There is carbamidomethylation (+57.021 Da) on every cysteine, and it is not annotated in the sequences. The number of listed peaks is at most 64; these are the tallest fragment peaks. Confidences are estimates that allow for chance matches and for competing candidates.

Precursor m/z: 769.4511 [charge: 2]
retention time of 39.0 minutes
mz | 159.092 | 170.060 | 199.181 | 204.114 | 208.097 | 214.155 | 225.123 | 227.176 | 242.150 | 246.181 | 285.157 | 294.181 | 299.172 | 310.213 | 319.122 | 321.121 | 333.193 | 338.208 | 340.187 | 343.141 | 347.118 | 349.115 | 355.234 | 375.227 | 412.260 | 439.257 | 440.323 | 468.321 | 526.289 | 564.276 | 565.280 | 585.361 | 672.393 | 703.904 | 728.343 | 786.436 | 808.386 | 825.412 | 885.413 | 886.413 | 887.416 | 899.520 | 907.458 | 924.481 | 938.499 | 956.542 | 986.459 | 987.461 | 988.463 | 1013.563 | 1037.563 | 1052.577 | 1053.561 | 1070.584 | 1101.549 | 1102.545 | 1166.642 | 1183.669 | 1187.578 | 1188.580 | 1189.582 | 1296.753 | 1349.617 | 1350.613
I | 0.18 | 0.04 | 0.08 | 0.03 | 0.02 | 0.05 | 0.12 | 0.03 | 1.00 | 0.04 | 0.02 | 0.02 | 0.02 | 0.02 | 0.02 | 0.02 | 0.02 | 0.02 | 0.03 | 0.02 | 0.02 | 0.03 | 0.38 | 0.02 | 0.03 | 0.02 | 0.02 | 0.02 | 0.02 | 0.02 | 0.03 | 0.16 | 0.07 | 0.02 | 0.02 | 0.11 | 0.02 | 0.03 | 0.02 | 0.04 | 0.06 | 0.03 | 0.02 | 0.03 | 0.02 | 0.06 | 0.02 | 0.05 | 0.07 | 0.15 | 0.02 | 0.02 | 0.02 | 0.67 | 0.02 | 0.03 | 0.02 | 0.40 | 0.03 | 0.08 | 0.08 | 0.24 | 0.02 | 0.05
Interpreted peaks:
y(2)+ +VK 246.181
y(3)+ +E 375.227
y(5)+ +PL 585.361
y(6)+ +S 672.393
y(7)+ +N 786.436
y(8)+ +I 899.520
y(9)+ +G 956.542
y(10)+ +G 1013.563
y(11)+ +G 1070.584
y(12)+ +I 1183.669
y(13)+ +I 1296.753
b(2)+ +LQ 242.150
b(3)+ +I 355.234
b(4)+ +I 468.321
y(11)-H2O+ 1052.577
y(11)-NH3+ 1053.561
y(12)-NH3+ 1166.642
y(14)-H2O++ 703.904
b(2)-NH3+ 225.123
b(3)-NH3+ 338.208
a(2)+ 214.155
a(4)+ 440.323
internal II-CO 199.181
internal II 227.176
internal GIN 285.157
internal PLE 340.187
internal PLEV 439.257
Ranked matches:
* LQIIGGGINSPLEVK | very high, 99%
Mods: none | Elemental formula: C69H120N18O21 | Theoretical neutral mass: 1536.8875 Da | Precursor mass error: +0.1 ppm | From protein: Testis expressed 101 (TEX101, F7CM64) | Protein positions: 169-183 | Species: Equus caballus | Measured neutral mass: 1536.888 Da | Residues the ladder does not order: L1-Q2, P11-L12, V14-K15

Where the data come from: Sample from Equus caballus. Proteolysis was carried out with trypsin. MS/MS on Q Exactive HF, fragmentation by HCD.